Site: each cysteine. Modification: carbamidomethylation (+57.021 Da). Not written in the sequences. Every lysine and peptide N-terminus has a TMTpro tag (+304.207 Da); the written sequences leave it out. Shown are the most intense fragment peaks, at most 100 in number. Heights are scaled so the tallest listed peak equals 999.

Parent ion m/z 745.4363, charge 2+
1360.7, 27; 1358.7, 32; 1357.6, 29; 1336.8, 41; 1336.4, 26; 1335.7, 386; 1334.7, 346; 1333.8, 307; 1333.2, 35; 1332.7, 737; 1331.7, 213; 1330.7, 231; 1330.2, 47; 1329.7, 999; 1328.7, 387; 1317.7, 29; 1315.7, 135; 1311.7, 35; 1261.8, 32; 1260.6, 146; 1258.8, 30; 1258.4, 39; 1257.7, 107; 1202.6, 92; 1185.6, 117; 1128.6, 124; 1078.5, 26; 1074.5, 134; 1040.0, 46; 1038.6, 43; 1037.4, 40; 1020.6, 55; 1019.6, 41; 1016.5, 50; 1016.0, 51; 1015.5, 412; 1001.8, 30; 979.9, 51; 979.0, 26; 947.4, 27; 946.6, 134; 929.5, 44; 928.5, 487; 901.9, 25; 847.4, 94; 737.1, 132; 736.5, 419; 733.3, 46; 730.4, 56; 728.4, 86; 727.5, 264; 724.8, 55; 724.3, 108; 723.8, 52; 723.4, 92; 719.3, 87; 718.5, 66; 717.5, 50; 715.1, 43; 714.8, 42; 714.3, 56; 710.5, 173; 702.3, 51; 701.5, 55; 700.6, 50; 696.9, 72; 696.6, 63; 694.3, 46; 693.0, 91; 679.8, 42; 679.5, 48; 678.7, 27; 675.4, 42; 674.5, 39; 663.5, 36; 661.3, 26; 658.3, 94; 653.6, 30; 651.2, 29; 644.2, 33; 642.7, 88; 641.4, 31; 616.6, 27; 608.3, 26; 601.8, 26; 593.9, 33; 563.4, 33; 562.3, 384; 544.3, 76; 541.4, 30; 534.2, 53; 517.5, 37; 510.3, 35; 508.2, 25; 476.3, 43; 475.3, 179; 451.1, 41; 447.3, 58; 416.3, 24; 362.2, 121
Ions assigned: 928.5 is y8, 1015.5 is y9 +S, 1128.6 is y10 +L, 362.2 is b1 +G, 475.3 is b2 +L, 562.3 is b3 +S, 847.4 is b6 +PST, 946.6 is b7 +V, 1074.5 is b8 +Q, 1202.6 is b9 +Q, 1315.7 is b10 +L, 641.4 is b4-H2O, 1185.6 is b9-NH3, 447.3 is a2, 534.2 is a3, 736.5 is precursor-H2O++, 476.3 is b2 isotope, 563.4 is b3 isotope, 929.5 is y8 isotope
Suggested sequence: GLSPSTVQQLR
Match probability: 99%
Runners-up: none in contention
Modified residues: only the fixed ones | Calculated mass: 1488.8585 Da | Precursor mass error: -0.3 ppm | Explained intensity: 29% | Protein match: Cell division protein FtsI [Peptidoglycan synthetase] (KY5_3356, A0A291QA99) | Species: Streptomyces formicae | Precursor neutral mass: 1488.858 Da | Order not fixed by the main ion series: P4-T6

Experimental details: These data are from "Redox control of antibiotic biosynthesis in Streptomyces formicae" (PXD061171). The sample under study is from Streptomyces formicae. Cleaved with trypsin. Acquisition details: instrument Orbitrap Eclipse, fragmentation CID. Fragments were measured at unit resolution, so match them within 0.5 m/z.